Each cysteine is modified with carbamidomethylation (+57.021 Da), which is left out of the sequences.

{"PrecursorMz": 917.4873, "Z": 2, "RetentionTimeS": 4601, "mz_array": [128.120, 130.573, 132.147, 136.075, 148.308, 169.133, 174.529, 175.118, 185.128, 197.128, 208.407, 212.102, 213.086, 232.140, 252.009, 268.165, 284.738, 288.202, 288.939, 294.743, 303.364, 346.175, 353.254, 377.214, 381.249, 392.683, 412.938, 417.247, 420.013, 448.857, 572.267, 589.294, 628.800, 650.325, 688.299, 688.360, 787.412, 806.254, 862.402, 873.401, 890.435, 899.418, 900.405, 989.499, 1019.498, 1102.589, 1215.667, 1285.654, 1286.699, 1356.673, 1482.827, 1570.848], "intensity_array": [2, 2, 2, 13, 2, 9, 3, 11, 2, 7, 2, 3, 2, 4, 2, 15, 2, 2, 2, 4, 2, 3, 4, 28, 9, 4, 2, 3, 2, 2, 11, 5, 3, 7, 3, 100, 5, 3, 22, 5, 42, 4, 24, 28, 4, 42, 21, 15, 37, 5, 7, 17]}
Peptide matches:
  STYPVAIIVPNFDELR: high
Mass error: -3.9 ppm; Matched intensity: 42%; Source protein: long-chain-fatty-acid--CoA ligase (A0A3Q0KV18); Protein positions: 566-581; Protein's organism: Schistosoma mansoni
Assigned peaks: imm Y (136.075); y1 (175.118); PVA internal (268.165); y2 (288.202); PVAI internal (381.249); y3 (417.247); y7-17 (873.401); y7 (890.435); y8 (989.499); y9 (1102.589); y10 (1215.667); y11 (1286.699); y13 (1482.827)

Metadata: Sample source (organism): Schistosoma mansoni. Experimental condition: material: esophageal fragment of adult worm; time: adult, 45 days after mouse infection. Protease: trypsin. Instrument of acquisition: Q Exactive HF.